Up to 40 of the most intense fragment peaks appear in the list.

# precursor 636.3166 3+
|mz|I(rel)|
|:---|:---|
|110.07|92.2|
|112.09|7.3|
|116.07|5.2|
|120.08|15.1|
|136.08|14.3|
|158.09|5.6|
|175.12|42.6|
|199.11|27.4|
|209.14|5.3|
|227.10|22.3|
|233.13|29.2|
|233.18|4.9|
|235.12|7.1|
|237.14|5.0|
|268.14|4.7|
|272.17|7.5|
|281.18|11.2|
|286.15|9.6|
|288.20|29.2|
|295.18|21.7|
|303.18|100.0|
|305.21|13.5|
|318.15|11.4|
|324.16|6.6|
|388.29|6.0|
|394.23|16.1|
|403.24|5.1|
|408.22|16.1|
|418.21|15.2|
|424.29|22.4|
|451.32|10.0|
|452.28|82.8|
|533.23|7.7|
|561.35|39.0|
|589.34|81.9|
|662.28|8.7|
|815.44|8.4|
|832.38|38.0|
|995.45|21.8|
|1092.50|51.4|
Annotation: {"imm. H": 110.07, "imm. R-NH3": 112.09, "imm. F": 120.08, "imm. Y": 136.08, "y1-NH3": 158.09, "y1": 175.12, "internal PE-CO": 199.11, "internal PE": 227.10, "internal HP": 235.12, "y2-NH3": 286.15, "b2^2+": 295.18, "y2": 303.18, "tag ion": 305.21, "internal PYG": 318.15, "internal PEP": 324.16, "b4^2+": 408.22, "y3": 418.21, "a1": 424.29, "b1": 452.28, "y4": 533.23, "a2": 561.35, "b2": 589.34, "y5": 662.28, "b4": 815.44, "y7": 832.38, "y8": 995.45, "y9": 1092.50}
Proposed sequence: (tmtpro)-FHPEPYGLEDDQR
P(correct): 99%
Monoisotopic mass: 1905.9182 Da
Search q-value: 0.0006
Observed mass: 1905.928 Da
Residues the ladder does not order: P3-E4, G7-L8

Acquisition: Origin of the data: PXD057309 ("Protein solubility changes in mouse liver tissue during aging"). The sample is from Mus musculus. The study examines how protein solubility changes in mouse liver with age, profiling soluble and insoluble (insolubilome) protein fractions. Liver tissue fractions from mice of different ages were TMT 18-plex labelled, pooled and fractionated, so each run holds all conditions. Experimental condition: run type: fraction series; material: liver; fraction: 22. Protease used: trypsin. Spectra were recorded on Orbitrap Exploris 480 using HCD fragmentation.